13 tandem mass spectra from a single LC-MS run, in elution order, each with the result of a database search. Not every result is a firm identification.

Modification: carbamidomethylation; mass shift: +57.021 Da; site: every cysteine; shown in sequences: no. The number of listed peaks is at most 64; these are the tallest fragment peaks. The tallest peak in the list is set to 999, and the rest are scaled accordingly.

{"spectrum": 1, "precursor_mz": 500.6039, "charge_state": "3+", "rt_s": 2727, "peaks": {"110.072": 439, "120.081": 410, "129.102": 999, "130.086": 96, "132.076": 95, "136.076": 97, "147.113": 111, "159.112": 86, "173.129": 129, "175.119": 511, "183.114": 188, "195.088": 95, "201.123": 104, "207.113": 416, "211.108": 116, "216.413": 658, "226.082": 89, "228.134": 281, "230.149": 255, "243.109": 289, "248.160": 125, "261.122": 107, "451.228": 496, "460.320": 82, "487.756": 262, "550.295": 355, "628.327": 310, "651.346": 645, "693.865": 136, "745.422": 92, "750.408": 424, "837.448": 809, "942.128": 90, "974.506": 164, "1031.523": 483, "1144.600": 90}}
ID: LNQLGHSVTVFER
Probability correct: 0.99
Other candidates: none found
Precursor error: +0.4 ppm
Matched peaks: imm. H (110.072); imm. F (120.081); internal VT-CO (173.129); y1 (175.119); internal VT-H2O (183.114); internal GH (195.088); internal VT (201.123); b2-NH3 (211.108); b2 (228.134); internal NQ (243.109); y3 (451.228); y8++ (487.756); y4 (550.295); y11-NH3++ (628.327); y5 (651.346); y12++ (693.865); y6 (750.408); y7 (837.448); y8 (974.506); y9 (1031.523); y10 (1144.600)

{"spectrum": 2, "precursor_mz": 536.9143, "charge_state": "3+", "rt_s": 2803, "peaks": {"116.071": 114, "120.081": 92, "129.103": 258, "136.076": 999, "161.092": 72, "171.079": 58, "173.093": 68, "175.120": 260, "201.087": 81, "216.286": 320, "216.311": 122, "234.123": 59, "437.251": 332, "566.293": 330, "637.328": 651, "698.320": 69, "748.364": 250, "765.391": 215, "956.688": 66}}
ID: STNFSSGYQAEYVR
Probability correct: 0.90
Other candidates: none found
Precursor error: -0.3 ppm
Matched peaks: imm. F (120.081); imm. Y (136.076); a2 (161.092); b2-H2O (171.079); internal AE-CO (173.093); y1 (175.120); internal AE (201.087); y3 (437.251); y4 (566.293); y5 (637.328); y6-NH3 (748.364); y6 (765.391)

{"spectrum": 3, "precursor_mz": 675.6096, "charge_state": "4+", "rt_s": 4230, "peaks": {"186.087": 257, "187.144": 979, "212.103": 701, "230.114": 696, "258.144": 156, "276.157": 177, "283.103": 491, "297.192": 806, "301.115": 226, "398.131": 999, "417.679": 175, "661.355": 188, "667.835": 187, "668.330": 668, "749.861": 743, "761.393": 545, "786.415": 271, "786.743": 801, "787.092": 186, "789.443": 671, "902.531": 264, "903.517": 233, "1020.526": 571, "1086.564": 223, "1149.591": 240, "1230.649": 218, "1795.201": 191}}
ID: GATIGQDASADKILQNDVIKDTNAIK
Probability correct: 0.90
Other candidates: none found
Precursor error: -1.6 ppm
Matched peaks: b3-H2O (212.103); b3 (230.114); internal GQD (301.115); y6 (661.355); y22+++ (786.415); y7 (789.443); y8 (902.531); y20++ (1086.564); y11 (1230.649)

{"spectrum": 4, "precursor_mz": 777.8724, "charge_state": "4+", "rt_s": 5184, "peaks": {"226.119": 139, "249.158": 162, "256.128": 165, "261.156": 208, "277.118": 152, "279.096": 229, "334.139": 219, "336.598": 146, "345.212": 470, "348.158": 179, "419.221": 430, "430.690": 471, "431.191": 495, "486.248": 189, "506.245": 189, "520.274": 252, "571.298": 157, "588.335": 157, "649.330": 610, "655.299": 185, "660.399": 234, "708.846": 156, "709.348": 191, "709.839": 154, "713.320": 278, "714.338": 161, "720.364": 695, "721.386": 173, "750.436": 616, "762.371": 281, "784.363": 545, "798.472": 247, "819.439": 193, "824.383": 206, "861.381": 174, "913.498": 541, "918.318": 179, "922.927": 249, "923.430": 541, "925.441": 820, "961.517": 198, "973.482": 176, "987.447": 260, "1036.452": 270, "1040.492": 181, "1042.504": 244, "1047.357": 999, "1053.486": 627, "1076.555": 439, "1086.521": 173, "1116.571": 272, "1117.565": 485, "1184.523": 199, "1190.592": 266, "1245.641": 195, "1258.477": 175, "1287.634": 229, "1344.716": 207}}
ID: ANKGNKDVVDVFEATTAYMQYNQTGTNK as its M+1 isotope
Probability correct: 0.80
Other candidates: another sequence or form (0.20)
Matched peaks: y2 (261.156); y4 (419.221); y5 (520.274); b13++ (708.846); b13++ M+1 (709.348); y7 (762.371); y8 (925.441); y9-NH3 (1036.452); y9 (1053.486); y10 (1184.523)

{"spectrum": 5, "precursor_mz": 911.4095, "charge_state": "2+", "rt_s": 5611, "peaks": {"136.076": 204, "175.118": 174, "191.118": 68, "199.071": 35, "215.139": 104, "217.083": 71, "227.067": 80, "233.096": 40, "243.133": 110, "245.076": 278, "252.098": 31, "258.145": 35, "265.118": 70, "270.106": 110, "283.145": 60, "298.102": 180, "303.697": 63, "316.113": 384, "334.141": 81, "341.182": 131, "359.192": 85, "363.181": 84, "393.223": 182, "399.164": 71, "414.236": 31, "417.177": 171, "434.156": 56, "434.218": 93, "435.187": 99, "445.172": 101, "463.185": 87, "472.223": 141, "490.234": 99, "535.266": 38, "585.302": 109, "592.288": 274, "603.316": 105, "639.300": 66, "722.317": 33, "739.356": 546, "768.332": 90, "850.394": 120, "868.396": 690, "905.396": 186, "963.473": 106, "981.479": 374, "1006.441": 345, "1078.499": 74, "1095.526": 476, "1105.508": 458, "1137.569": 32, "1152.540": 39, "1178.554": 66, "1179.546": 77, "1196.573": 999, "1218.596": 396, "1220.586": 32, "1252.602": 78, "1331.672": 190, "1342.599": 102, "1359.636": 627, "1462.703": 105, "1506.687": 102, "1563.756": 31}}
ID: EDAFYTNLEFGTAGMR
Probability correct: 0.99
Other candidates: none found
Precursor error: +0.3 ppm
Matched peaks: imm. Y (136.076); y1 (175.118); internal LE-CO (215.139); a2 (217.083); b2-H2O (227.067); internal LE (243.133); b2 (245.076); internal YT (265.118); b3-H2O (298.102); b3 (316.113); internal DAF (334.141); y3 (363.181); y4 (434.218); a4 (435.187); b4-H2O (445.172); b4 (463.185); y5 (535.266); y6 (592.288); y7 (739.356); y8-H2O (850.394); y8 (868.396); y9-H2O (963.473); y9 (981.479); y10-NH3 (1078.499); y10 (1095.526); y11-H2O (1178.554); y11-NH3 (1179.546); y11 (1196.573); y12-NH3 (1342.599); y12 (1359.636)
Looks chimeric with: SGLTMLIVTHEMDFAR, 2+, precursor 910.96. Ions: b3 (258.145); b4 (359.192); y3 (393.223); b5 (490.234); b6 (603.316); y6 (768.332); y7 (905.396); y8 (1006.441); y9 (1105.508); y10 (1218.596); y11 (1331.672); y13 (1563.756)

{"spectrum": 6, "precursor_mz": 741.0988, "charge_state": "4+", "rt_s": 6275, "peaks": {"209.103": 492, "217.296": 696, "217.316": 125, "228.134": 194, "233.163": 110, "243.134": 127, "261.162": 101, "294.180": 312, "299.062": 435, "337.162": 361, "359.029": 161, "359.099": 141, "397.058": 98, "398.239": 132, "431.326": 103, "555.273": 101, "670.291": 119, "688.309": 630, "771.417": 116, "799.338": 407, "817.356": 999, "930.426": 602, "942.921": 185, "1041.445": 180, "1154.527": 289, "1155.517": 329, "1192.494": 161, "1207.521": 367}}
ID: AHQAFDEAGNLKSEATVDFLESCFFK
Probability correct: 0.90
Other candidates: none found
Precursor error: +0.3 ppm
Matched peaks: b2 (209.103); internal NL (228.134); internal FL-CO (233.163); internal LE (243.134); internal FL (261.162); y2 (294.180); b3 (337.162); b5 (555.273); b6 (670.291); y5 (688.309); b7 (799.338); y6 (817.356); y7 (930.426); b10 (1041.445); b11 (1154.527)

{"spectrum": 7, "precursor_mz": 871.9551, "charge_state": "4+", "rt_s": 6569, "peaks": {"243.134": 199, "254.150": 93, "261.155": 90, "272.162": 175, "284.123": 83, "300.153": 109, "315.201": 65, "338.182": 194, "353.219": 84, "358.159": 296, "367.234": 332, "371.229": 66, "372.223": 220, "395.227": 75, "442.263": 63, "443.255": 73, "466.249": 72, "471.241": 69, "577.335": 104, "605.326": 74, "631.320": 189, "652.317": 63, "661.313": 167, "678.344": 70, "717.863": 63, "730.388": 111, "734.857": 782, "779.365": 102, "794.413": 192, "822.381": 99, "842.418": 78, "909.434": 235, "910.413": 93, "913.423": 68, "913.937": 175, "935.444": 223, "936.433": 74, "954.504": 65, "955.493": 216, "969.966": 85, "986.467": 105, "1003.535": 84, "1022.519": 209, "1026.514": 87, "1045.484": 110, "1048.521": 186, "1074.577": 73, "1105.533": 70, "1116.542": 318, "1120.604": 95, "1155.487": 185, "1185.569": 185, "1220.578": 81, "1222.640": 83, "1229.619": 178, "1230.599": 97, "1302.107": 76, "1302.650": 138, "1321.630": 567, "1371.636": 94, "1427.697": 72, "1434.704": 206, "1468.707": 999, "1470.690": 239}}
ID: ELGIVTVAVYSEADKESLHTLLADEAVCVGPAK
Probability correct: 0.90
Other candidates: none found
Precursor error: +3.0 ppm
Matched peaks: b2 (243.134); a3 (272.162); b3 (300.153); y3 (315.201); y4 (372.223); b4-H2O (395.227); y6 (631.320); y7 (730.388); y18++ (955.493); y10 (1045.484); y11 (1116.542); y12 (1229.619); y27-H2O++ (1427.697)

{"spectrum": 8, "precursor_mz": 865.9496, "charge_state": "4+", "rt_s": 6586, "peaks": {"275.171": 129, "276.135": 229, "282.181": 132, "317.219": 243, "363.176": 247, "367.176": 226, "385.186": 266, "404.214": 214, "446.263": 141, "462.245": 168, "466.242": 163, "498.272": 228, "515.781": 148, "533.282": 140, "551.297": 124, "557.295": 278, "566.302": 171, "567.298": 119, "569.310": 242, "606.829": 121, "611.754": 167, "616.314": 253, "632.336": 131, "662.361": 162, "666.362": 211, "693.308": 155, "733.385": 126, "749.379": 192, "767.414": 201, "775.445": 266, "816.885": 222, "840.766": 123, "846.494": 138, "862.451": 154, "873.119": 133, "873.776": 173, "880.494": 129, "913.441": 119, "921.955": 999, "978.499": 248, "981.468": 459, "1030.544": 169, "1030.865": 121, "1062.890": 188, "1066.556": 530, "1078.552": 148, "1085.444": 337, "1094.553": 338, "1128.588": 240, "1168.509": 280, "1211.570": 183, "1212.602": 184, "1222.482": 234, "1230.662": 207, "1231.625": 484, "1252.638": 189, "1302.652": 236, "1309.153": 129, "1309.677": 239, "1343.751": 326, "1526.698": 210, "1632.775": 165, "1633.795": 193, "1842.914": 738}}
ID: GAFPTWLAPHQVTVIPISNEAHIDYAWEVAK
Probability correct: 0.90
Other candidates: none found
Precursor error: +2.2 ppm
Matched peaks: b3 (276.135); internal LAP (282.181); y3 (317.219); internal PHQ (363.176); internal PTW-H2O (367.176); internal PTW (385.186); y4 (446.263); internal PHQV (462.245); internal HQVT (466.242); internal PTWL (498.272); internal PTWLA (569.310); y10++ (616.314); y5 (632.336); internal PHQVTV (662.361); internal PTWLAP (666.362); y14++ (816.885); y22+++ (840.766); y23+++ (873.119); y16-NH3++ (913.441); y16++ (921.955); y17++ (978.499); y8 (981.468); b10 (1078.552); y9 (1094.553); y10 (1231.625); y11 (1302.652); y14 (1632.775); y16 (1842.914)

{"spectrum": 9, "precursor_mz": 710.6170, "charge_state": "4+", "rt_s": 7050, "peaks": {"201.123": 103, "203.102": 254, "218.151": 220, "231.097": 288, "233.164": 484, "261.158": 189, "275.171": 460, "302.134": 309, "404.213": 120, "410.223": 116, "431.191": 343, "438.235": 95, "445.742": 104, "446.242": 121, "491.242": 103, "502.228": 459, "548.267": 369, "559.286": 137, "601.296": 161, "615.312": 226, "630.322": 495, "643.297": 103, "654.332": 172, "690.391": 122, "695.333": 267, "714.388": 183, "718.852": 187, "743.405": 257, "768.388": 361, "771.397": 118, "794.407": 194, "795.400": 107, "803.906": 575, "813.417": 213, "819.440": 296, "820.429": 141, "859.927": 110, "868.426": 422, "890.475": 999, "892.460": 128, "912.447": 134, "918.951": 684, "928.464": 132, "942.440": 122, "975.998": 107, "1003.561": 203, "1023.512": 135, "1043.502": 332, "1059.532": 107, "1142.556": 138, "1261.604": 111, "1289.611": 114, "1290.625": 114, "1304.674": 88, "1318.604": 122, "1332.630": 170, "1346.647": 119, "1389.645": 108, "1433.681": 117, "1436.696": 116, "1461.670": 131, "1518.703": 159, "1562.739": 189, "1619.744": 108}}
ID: FLKPGFEAITEAVEERIDVFGSEGKA
Probability correct: 0.99
Other candidates: none found
Precursor error: -1.8 ppm
Matched peaks: y2-NH3 (201.123); internal TE-CO (203.102); y2 (218.151); internal TE (231.097); a2 (233.164); b2 (261.158); y3 (275.171); internal TEA (302.134); y4 (404.213); b7++ (410.223); internal PGFE (431.191); b8++ (445.742); y5 (491.242); internal PGFEA (502.228); y6 (548.267); internal PGFEAI (615.312); y12++ (654.332); b6 (690.391); y7 (695.333); y13++ (718.852); y14++ (768.388); y8 (794.407); y15-NH3++ (795.400); y15++ (803.906); b7 (819.440); y16++ (868.426); b8 (890.475); y17++ (918.951); b9 (1003.561); y12-NH3 (1290.625); b12 (1304.674); y13 (1436.696)

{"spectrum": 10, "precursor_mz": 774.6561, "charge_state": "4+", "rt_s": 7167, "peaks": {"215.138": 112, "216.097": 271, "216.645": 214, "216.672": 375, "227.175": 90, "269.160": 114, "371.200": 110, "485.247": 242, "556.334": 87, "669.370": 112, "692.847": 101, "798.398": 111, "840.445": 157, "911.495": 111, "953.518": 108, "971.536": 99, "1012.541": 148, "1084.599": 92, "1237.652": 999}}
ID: GASVTDITILIVAADDGVM(+15.99)PQTIEAINHSK
Probability correct: 0.90
Other candidates: none found
Precursor error: +3.1 ppm
Matched peaks: internal IT (215.138); b3 (216.097); internal IL (227.175); y3 (371.200); y4 (485.247); y6 (669.370); y12++ (692.847); b9-H2O (840.445); y8 (911.495); b10-H2O (953.518); b10 (971.536); y9 (1012.541); y11 (1237.652)

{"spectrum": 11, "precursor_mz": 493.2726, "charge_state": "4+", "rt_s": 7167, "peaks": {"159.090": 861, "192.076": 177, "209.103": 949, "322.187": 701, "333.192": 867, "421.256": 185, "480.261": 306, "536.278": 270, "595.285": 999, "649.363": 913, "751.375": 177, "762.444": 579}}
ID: AHIVDLIKEVTGVDFWK
Probability correct: 0.99
Other candidates: none found
Precursor error: -3.0 ppm
Matched peaks: imm. W (159.090); b2 (209.103); b3 (322.187); y2 (333.192); b4 (421.256); y3 (480.261); b5 (536.278); y4 (595.285); b6 (649.363); y6 (751.375); b7 (762.444)

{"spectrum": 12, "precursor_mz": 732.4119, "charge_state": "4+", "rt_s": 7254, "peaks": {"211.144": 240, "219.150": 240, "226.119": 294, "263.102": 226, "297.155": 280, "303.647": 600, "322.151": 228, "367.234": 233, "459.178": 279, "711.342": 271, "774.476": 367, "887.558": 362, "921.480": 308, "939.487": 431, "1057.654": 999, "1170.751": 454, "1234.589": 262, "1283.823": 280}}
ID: AATAQGQTPIFVASDGQLLGLITIADKVK
Probability correct: 0.60
Other candidates: another sequence or form (0.40)
Matched peaks: internal PI (211.144); b3-H2O (226.119); b4-H2O (297.155); b8-H2O (711.342); y7 (774.476); y8 (887.558); b10-H2O (921.480); b10 (939.487); y10 (1057.654); y11 (1170.751); y12 (1283.823)

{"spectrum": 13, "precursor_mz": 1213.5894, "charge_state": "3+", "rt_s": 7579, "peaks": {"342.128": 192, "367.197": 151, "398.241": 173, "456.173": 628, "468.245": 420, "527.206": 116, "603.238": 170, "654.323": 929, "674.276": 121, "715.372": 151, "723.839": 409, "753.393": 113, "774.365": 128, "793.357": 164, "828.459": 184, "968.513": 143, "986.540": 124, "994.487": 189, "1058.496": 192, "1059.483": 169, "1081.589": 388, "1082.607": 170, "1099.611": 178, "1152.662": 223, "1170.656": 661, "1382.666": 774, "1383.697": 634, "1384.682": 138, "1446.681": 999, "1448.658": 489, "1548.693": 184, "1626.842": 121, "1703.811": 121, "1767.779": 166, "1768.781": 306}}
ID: LGINPYGLGTIAPDENFVGYTPQYSM(+15.99)AVWTGYK
Probability correct: 0.90
Other candidates: none found
Precursor error: +0.7 ppm
Matched peaks: internal PDE (342.128); y3 (367.197); b4 (398.241); internal PDEN (456.173); y4 (468.245); internal PDENF (603.238); y5 (654.323); b7 (715.372); y12++ (723.839); y6 (753.393); y13++ (774.365); b8 (828.459); b10-H2O (968.513); b10 (986.540); y9 (1058.496); b11-H2O (1081.589); b11 (1099.611); b12 (1170.656); y12-CH4SO (1382.666); y12 (1446.681); y15-CH4SO (1703.811); y15 (1767.779); y15 M+1 (1768.781)

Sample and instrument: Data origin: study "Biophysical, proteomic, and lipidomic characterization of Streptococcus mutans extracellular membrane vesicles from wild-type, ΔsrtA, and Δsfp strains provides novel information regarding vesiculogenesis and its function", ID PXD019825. The sample was obtained from Streptococcus mutans serotype C. Sample conditions: material: cytoplasmic membrane; medium: Terleckyj defined medium; genotype: srtA deletion. The protease here was trypsin. Instrument for these spectra: Q Exactive HF.